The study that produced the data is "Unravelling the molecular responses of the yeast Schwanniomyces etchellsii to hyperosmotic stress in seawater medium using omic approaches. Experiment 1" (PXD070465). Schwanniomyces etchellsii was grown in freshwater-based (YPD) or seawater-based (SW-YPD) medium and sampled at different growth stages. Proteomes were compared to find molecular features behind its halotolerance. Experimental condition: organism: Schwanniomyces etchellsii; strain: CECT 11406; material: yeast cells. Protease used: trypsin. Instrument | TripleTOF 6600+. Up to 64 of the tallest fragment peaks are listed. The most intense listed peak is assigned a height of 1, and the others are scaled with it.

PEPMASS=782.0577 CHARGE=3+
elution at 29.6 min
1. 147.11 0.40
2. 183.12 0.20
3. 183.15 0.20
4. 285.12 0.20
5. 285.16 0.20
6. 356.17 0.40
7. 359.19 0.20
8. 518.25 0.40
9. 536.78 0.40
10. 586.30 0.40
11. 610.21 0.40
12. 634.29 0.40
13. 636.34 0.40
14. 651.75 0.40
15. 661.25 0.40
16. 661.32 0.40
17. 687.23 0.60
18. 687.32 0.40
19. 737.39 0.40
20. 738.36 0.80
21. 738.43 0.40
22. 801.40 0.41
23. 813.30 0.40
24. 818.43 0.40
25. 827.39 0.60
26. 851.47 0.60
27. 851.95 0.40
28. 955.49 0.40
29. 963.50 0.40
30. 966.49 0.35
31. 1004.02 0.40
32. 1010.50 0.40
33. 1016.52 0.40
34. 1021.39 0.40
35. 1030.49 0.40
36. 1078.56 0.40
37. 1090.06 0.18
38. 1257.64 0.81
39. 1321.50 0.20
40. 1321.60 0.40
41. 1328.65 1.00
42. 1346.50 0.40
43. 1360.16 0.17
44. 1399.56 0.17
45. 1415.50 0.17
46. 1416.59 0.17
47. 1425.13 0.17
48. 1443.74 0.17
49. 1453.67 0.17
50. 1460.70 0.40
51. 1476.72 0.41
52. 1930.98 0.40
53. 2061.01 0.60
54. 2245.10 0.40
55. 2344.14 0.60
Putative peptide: VGQEDNLLFAGSSAAFTFEGKR 99%
Mods: none | Precursor mass error: +0.7 ppm | Explained intensity: 31% | Cleavages seen: 11 of 21 | Precursor neutral mass: 2343.151 Da | Stretches of unproven order: G2-Q3, D5-N6, G11-A14, F18-R22
Peak annotations:
285.16,b3
636.34,y5
737.39,y6
738.36,y14 2+
851.47,y16 2+
955.49,y8
1016.52,b9
1030.49,y19 2+
1257.64,y12
1328.65,y13
1460.70,b15
1930.98,y18
2245.10,y21